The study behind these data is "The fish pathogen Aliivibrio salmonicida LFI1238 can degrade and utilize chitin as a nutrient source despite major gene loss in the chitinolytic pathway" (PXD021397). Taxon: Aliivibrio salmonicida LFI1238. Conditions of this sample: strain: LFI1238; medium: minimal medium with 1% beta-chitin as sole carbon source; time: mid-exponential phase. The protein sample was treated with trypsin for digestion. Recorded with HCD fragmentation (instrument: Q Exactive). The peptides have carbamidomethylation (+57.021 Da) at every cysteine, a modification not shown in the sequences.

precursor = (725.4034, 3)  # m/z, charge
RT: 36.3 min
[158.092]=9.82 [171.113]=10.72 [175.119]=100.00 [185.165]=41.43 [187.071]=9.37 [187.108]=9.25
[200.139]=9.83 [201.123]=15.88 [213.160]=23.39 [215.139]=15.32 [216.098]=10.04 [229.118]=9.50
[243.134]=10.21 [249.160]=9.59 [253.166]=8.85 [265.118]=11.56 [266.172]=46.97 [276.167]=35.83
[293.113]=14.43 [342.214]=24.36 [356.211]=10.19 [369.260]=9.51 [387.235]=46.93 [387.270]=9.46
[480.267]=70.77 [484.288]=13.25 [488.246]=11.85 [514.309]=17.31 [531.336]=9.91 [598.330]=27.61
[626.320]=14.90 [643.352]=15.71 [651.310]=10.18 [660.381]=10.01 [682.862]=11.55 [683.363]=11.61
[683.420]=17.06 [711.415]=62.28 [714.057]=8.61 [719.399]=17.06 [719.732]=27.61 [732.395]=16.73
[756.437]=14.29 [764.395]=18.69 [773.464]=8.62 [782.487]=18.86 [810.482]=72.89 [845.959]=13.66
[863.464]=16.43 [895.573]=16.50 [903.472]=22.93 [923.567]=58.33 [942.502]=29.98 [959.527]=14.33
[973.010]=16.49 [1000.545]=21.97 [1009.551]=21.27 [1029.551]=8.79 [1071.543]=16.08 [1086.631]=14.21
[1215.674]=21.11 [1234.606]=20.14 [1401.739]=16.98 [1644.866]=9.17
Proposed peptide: VLRDNIVIYEGELESLRR 0.99
PTMs: none; Calculated monoisotopic mass: 2173.1855 Da; Mass error: +1.3 ppm; Matched intensity: 83%; Bond coverage: 13 of 17; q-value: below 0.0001; Source protein: Translation initiation factor IF-2 (infB, B6ENE2)
Assignments: 175.119 [y1], 531.336 [y4], 266.172 [y4^2], 660.381 [y5], 773.464 [y6], 387.235 [y6^2], 959.527 [y8], 480.267 [y8^2], 626.320 [y10^2], 682.862 [y11^2], 732.395 [y12^2], 845.959 [y14^2], 903.472 [y15^2], 213.160 [b2], 369.260 [b3], 484.288 [b4], 598.330 [b5], 711.415 [b6], 356.211 [b6^2], 810.482 [b7], 923.567 [b8], 1086.631 [b9], 1215.674 [b10], 1401.739 [b12], 1000.545 [b17^2], 158.092 [y1-NH3], 514.309 [y4-NH3], 643.352 [y5-NH3], 756.437 [y6-NH3], 942.502 [y8-NH3], 1071.543 [y9-NH3], 1234.606 [y10-NH3], 973.010 [y16-NH3^2], 1029.551 [y17-NH3^2], 185.165 [a2], 683.420 [a6], 782.487 [a7], 895.573 [a8], 719.399 [precursor-H2O^3], 719.732 [precursor-NH3^3], 187.071 [internal EG], 201.123 [internal SL], 215.139 [internal EL-CO], 243.134 [internal EL], 265.118 [internal YE-CO], 293.113 [internal YE], 683.363 [y11^2 M+1]